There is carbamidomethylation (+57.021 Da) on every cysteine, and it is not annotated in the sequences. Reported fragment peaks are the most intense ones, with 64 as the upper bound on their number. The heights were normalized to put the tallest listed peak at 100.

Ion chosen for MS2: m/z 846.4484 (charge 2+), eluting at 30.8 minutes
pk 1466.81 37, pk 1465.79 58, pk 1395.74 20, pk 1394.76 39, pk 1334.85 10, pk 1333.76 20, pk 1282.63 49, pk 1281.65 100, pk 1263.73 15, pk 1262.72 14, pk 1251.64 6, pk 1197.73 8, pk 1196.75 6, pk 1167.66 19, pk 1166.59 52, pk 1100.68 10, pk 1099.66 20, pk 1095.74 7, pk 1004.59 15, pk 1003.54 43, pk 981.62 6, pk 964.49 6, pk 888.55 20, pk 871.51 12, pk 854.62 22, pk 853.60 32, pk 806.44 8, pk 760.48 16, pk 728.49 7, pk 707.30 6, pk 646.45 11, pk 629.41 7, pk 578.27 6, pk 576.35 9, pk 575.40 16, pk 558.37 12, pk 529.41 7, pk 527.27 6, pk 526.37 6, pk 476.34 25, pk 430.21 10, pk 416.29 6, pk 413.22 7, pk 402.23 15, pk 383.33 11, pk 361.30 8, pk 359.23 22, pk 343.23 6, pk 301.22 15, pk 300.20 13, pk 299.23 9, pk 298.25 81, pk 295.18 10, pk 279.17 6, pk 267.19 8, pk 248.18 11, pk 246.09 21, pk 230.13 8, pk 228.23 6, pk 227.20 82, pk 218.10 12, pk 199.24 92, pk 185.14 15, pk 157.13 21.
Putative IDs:
- IIAIDYDQNAVDLTK (confidence 0.99)
Molecular formula: C75H122N18O26; Monoisotopic mass: 1690.8778 Da; Share of listed intensity explained: 70%; Bonds covered: 12 of 14; Protein: Probable cobalt-precorrin-6B C(15)-methyltransferase (decarboxylating) (cbiT, A9A548); Residues: 67-81; Species: Nitrosopumilus maritimus
Peaks accounted for:
pk 1466.81 37 = y13 isotope, pk 1465.79 58 = y13, pk 1395.74 20 = y12 isotope, pk 1394.76 39 = y12, pk 1334.85 10 = n/a, pk 1333.76 20 = n/a, pk 1282.63 49 = y11 isotope, pk 1281.65 100 = y11, pk 1263.73 15 = y11-H2O, pk 1262.72 14 = n/a, pk 1251.64 6 = n/a, pk 1197.73 8 = n/a, pk 1196.75 6 = n/a, pk 1167.66 19 = y10 isotope, pk 1166.59 52 = y10, pk 1100.68 10 = b10-H2O isotope, pk 1099.66 20 = b10-H2O, pk 1095.74 7 = n/a, pk 1004.59 15 = y9 isotope, pk 1003.54 43 = y9, pk 981.62 6 = n/a, pk 964.49 6 = n/a, pk 888.55 20 = y8, pk 871.51 12 = y8-NH3, pk 854.62 22 = n/a, pk 853.60 32 = n/a, pk 806.44 8 = n/a, pk 760.48 16 = y7, pk 728.49 7 = n/a, pk 707.30 6 = n/a, pk 646.45 11 = y6, pk 629.41 7 = y6-NH3, pk 578.27 6 = n/a, pk 576.35 9 = n/a, pk 575.40 16 = y5, pk 558.37 12 = y5-NH3, pk 529.41 7 = n/a, pk 527.27 6 = n/a, pk 526.37 6 = b5, pk 476.34 25 = y4, pk 430.21 10 = n/a, pk 416.29 6 = n/a, pk 413.22 7 = n/a, pk 402.23 15 = n/a, pk 383.33 11 = a4, pk 361.30 8 = y3, pk 359.23 22 = n/a, pk 343.23 6 = y3-H2O, pk 301.22 15 = n/a, pk 300.20 13 = n/a, pk 299.23 9 = n/a, pk 298.25 81 = b3, pk 295.18 10 = n/a, pk 279.17 6 = n/a, pk 267.19 8 = n/a, pk 248.18 11 = y2, pk 246.09 21 = n/a, pk 230.13 8 = y2-H2O, pk 228.23 6 = n/a, pk 227.20 82 = b2, pk 218.10 12 = n/a, pk 199.24 92 = a2, pk 185.14 15 = n/a, pk 157.13 21 = n/a.

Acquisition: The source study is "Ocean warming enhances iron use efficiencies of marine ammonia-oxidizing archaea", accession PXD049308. The sample was obtained from Nitrosopumilus maritimus SCM1. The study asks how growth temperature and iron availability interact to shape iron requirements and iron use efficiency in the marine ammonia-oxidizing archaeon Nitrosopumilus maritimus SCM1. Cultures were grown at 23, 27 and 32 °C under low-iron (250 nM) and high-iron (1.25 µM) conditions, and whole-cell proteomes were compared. Experimental condition: strain: SCM1; material: whole cells; medium: trace metal clean medium with 1 mM ammonia. Peptides were produced with trypsin as the protease. Tandem mass spectra were obtained on Orbitrap Fusion. Fragment tolerance: 0.5 m/z.